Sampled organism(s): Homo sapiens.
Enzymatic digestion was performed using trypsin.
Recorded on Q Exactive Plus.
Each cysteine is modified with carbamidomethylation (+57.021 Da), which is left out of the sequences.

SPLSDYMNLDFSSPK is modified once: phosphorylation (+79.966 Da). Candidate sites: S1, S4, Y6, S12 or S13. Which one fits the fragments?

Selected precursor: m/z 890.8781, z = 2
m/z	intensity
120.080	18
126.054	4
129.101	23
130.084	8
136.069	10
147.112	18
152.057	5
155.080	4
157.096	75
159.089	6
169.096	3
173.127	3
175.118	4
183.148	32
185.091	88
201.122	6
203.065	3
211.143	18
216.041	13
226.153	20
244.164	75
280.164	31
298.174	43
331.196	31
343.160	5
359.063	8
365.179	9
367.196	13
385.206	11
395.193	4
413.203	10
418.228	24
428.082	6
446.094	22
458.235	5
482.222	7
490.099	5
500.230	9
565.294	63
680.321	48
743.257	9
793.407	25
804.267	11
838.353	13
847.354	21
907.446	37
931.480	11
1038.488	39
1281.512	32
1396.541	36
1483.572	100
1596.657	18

The fragment evidence, b4 at 385.206, y10 at 1281.512 and y11 at 1396.541, agrees with Y6 but not with S4. ion(s): b2 at 185.091, b3 at 298.174 and y12 at 1483.572 | fits: Y6 | does not fit: S1. A fit to y5 at 565.294, y6 at 680.321 and y9 at 1038.488 is obtained with Y6 and not with S12. Y6 carries the modification: SPLSDY(ph)MNLDFSSPK.

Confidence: confident
Ions assigned:
ion	m/z
imm. F	120.080
y1-H2O	129.101
y1-NH3	130.084
y1	147.112
a2	157.096
int(LS-CO)	173.127
int(PL-CO)	183.148
b2	185.091
int(LS)	201.122
int(SD)	203.065
int(PL)	211.143
imm. Y(ph)	216.041
y2-H2O	226.153
y2	244.164
b3-H2O	280.164
b3	298.174
y3	331.196
int(NLD)	343.160
int(DY(ph))	359.063
b4-H2O	367.196
b4	385.206
int(PLSD)	413.203
y4	418.228
int(SDY(ph)-H2O)	428.082
int(SDY(ph))	446.094
b5-H2O	482.222
int(DY(ph)M)	490.099
b5	500.230
y5	565.294
y6	680.321
b6	743.257
y7	793.407
y14-H2O 2+	838.353
y14 2+	847.354
y8	907.446
y9	1038.488
y10	1281.512
y11	1396.541
y12	1483.572
y13	1596.657